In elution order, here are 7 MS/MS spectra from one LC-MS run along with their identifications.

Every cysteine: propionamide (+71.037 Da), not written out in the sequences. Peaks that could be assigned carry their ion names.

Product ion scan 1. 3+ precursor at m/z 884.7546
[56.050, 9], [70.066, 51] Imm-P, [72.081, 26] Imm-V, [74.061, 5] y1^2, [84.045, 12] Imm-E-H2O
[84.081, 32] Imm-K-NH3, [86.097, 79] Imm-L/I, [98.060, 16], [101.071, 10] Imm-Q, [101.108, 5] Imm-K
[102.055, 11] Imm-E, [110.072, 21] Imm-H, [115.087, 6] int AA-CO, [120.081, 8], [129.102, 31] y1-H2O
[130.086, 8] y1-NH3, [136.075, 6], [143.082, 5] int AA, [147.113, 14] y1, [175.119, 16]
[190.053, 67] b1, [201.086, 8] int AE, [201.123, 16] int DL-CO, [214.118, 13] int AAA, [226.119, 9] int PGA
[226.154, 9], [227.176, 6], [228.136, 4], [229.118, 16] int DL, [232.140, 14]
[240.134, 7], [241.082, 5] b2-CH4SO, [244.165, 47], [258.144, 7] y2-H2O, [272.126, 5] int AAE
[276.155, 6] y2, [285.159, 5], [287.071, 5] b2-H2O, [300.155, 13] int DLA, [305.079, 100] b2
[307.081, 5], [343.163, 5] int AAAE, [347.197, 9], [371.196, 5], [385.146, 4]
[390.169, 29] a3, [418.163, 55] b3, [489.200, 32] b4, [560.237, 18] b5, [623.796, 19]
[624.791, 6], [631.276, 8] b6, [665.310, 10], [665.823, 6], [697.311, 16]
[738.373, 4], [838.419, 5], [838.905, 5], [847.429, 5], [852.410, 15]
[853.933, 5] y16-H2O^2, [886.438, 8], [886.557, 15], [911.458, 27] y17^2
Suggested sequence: [Acetyl]-M[Oxidation]DLAAAAEPGAGSQHLEVRDEVAEK - 90%
Explained intensity: 73%; Cleavages seen: 9 of 24; From protein: DNA replication licensing factor MCM6 (MCM6, Q14566); Measured neutral mass: 2651.242 Da

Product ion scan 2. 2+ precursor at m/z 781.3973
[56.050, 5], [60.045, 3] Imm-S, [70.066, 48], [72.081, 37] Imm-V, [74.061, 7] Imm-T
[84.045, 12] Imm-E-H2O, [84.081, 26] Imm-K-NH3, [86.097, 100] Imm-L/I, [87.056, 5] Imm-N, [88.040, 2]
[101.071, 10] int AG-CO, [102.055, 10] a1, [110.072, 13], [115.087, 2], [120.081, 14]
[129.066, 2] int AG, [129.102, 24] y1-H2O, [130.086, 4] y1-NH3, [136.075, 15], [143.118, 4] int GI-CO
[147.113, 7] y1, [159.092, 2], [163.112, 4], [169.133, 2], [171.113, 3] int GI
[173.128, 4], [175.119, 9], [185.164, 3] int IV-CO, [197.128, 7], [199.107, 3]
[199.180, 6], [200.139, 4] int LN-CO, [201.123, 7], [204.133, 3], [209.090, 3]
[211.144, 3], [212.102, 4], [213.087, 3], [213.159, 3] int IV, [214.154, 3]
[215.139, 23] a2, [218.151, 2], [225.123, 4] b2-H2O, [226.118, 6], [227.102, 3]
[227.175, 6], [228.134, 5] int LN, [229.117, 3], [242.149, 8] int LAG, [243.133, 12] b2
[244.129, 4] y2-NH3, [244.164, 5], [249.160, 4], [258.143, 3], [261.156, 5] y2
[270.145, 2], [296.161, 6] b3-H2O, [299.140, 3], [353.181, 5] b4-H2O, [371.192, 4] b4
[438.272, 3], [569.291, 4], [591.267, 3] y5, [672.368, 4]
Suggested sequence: ELAGIVCTLNSENK - 90%
Explained intensity: 62%; Cleavages seen: 5 of 13; From protein: THUMP domain-containing protein 1 (THUMPD1, Q9NXG2); Measured neutral mass: 1560.780 Da

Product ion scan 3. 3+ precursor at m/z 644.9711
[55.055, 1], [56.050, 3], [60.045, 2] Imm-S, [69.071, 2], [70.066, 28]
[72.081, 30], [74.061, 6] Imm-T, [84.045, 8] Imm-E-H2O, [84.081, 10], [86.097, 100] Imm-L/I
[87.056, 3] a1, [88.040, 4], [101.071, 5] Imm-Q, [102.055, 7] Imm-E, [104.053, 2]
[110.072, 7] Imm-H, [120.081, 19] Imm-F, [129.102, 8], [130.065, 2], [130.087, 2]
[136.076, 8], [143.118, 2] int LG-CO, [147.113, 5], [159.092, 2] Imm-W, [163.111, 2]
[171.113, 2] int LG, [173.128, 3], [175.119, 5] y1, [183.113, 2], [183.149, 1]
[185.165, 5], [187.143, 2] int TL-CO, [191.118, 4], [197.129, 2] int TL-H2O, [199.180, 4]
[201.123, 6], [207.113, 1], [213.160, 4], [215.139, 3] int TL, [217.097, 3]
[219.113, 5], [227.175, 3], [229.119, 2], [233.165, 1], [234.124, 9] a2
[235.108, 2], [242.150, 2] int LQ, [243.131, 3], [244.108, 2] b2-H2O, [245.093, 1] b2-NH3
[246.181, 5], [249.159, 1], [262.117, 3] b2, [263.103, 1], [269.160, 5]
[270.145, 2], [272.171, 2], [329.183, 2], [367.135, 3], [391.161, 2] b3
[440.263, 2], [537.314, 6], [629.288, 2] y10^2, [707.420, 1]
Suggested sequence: NFEATLGWLQEHACSR - 90%
Explained intensity: 51%; Cleavages seen: 4 of 15; From protein: Leucine--tRNA ligase, cytoplasmic (LARS1, Q9P2J5); Measured neutral mass: 1931.891 Da
Another precursor seems to contribute: DNHLLGTFDLTGIPPAPR, 3+, precursor 645.34. Ions: y2 (272.171), b3 (367.135), y4 (440.263), y5 (537.314), y7 (707.420)

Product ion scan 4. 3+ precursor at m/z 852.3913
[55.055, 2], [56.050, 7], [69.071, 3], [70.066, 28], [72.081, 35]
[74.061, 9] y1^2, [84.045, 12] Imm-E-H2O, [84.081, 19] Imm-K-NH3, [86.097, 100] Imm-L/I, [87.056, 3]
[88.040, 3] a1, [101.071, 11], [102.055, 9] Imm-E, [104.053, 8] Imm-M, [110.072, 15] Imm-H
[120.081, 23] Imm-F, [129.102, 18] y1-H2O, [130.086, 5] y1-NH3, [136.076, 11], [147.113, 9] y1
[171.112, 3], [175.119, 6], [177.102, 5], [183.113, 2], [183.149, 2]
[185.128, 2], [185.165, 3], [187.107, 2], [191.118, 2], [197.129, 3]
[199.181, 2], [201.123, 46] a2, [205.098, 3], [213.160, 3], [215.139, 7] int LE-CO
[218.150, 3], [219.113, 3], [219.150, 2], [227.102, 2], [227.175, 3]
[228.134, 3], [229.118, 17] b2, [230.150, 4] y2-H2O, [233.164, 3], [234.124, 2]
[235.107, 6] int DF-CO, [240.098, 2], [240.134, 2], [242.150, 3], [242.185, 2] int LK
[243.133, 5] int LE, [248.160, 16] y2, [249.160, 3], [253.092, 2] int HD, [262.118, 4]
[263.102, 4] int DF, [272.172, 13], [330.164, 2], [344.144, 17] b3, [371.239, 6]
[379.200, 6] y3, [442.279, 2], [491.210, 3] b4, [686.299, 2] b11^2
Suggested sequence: DIDFLKEEEHDCFLEEIMTK - 90%
Explained intensity: 65%; Cleavages seen: 7 of 19; From protein: Inosine-5'-monophosphate dehydrogenase 2 (IMPDH2, P12268); Measured neutral mass: 2554.152 Da

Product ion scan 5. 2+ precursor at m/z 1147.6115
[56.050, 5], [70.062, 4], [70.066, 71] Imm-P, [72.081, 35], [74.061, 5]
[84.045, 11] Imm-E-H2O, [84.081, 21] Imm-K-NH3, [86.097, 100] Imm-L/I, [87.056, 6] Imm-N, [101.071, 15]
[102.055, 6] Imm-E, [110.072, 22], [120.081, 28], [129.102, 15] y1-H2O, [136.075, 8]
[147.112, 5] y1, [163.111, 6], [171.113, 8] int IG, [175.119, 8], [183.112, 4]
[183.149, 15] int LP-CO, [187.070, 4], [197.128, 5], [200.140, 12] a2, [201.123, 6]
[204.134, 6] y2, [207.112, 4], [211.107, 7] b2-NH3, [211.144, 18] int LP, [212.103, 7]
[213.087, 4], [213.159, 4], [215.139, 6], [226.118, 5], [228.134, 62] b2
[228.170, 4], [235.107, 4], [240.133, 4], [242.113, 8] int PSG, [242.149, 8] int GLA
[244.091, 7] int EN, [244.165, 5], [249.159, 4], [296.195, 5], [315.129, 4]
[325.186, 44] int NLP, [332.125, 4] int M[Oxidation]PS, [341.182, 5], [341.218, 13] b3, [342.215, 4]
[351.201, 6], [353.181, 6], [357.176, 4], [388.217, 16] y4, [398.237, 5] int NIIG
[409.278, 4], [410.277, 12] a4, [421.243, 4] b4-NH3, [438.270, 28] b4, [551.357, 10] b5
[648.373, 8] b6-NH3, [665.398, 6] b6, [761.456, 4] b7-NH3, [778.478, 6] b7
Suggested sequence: LNLPINIIGLAPLCENM[Oxidation]PSGK - 90%
Explained intensity: 69%; Cleavages seen: 9 of 20; From protein: Cytosol aminopeptidase (LAP3, P28838); Measured neutral mass: 2293.208 Da

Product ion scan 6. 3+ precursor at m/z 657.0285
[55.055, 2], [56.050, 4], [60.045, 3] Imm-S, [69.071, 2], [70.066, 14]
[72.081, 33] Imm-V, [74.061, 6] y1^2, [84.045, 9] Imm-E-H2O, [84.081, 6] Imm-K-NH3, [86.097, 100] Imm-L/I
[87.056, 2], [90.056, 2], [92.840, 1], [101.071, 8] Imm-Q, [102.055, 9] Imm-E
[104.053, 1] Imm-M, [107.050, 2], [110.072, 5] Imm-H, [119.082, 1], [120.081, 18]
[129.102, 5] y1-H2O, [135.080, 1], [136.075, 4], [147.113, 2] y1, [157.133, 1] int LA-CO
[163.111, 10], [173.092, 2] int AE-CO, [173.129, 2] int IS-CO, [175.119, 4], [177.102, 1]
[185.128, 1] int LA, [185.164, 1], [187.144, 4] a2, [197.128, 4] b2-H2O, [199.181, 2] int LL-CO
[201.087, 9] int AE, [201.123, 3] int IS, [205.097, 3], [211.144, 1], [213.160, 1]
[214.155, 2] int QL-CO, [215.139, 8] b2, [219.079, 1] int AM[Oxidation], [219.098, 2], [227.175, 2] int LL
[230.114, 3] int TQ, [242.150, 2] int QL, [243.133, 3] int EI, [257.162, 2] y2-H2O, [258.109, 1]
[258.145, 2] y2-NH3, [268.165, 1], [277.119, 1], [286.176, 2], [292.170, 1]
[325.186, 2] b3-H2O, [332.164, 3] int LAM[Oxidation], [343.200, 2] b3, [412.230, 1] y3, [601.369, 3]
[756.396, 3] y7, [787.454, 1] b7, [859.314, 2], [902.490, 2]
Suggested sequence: LTQLAM[Oxidation]LLAEISSVAHQK - 90%
Explained intensity: 74%; Cleavages seen: 6 of 17; From protein: Protein angel homolog 2 (ANGEL2, Q5VTE6); Measured neutral mass: 1968.064 Da

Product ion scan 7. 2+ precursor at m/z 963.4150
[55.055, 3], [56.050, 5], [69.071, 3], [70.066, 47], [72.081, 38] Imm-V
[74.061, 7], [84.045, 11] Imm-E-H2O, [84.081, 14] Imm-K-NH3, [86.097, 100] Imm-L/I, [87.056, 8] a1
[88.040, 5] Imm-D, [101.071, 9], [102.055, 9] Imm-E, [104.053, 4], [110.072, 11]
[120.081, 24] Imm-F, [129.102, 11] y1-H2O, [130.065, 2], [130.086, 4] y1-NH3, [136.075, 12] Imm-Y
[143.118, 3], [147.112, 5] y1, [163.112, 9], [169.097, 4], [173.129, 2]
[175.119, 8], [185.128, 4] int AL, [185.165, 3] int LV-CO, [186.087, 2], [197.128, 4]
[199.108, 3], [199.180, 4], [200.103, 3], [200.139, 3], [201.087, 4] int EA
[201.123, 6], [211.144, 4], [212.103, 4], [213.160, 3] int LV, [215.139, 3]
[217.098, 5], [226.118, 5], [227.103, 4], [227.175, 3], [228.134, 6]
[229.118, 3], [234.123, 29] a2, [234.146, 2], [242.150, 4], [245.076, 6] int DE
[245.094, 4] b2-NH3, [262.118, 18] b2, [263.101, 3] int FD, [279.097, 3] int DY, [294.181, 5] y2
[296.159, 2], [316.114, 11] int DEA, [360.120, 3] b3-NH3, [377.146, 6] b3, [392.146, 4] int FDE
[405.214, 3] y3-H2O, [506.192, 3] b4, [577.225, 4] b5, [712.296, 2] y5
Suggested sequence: NFDEALVDYFCDEFK - 99%
Explained intensity: 65%; Cleavages seen: 7 of 14; From protein: Heat shock 70 kDa protein 4L (HSPA4L, O95757); Measured neutral mass: 1924.815 Da

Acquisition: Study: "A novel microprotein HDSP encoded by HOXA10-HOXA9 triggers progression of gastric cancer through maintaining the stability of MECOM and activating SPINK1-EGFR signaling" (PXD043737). Species: Homo sapiens. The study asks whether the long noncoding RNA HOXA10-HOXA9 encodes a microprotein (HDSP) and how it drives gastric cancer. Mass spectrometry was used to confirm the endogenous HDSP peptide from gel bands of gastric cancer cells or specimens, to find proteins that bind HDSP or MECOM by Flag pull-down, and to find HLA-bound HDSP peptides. The proteins had been digested by trypsin. The instrument was Q Exactive HF, and the fragmentation method was HCD.